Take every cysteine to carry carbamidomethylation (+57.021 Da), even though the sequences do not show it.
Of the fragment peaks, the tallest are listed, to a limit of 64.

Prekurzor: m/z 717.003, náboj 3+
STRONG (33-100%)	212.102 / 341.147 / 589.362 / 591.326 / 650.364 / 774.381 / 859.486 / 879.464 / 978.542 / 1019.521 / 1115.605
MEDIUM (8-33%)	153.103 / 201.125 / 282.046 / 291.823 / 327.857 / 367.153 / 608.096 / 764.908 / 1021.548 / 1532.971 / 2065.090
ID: NPYYGSSM[Oxidation]LTCGNVVETIK
Estimated confidence: possible
Lower-ranked matches: n/a
Assignments: y9 at 1019.521, y8 at 859.486, y5 at 589.362, b2 at 212.102

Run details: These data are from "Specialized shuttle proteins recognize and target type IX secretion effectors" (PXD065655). The specimen is from Flavobacterium johnsoniae. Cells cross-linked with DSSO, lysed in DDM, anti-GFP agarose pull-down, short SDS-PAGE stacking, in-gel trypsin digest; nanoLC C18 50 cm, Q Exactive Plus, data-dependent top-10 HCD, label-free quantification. Sample details: strain: CJ1827 (streptomycin-resistant derivative of ATCC 17061); material: cell lysate; medium: Casitone Yeast Extract (CYE); extract: anti-GFP co-immunoprecipitation after DSSO cross-linking. For digestion, trypsin was used. What were the spectra measured on? Q Exactive Plus. Note that fragments of known charge are reported as if singly charged.